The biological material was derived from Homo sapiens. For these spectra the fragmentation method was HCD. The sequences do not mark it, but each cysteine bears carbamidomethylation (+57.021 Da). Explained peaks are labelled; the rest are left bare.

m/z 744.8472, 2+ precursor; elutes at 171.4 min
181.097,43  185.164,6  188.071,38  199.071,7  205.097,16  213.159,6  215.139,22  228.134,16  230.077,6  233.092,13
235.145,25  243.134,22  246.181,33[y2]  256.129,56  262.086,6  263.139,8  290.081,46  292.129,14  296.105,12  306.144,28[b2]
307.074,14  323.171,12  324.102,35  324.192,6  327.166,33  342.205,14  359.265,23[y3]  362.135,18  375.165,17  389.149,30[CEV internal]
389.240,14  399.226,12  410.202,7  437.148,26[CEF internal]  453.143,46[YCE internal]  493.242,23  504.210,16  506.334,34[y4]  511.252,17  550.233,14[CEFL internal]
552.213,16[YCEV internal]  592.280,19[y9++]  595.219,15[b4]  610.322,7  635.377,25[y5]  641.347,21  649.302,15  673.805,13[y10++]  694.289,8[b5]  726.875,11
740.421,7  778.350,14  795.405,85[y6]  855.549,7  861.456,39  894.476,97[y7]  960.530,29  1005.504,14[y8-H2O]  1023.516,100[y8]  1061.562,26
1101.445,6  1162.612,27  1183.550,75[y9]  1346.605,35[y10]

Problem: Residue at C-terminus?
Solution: Lysine [K].

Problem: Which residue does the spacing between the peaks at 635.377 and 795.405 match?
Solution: The peaks are 160.028 apart, matching cysteine (C) with carbamidomethylation with residue mass 160.031.

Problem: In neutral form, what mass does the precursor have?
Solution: First m/z − 1.00728, then × 2: 1487.680 Da.

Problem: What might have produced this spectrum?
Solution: {"[Carbamyl]-VYCEVCEFLVK": "almost certain"}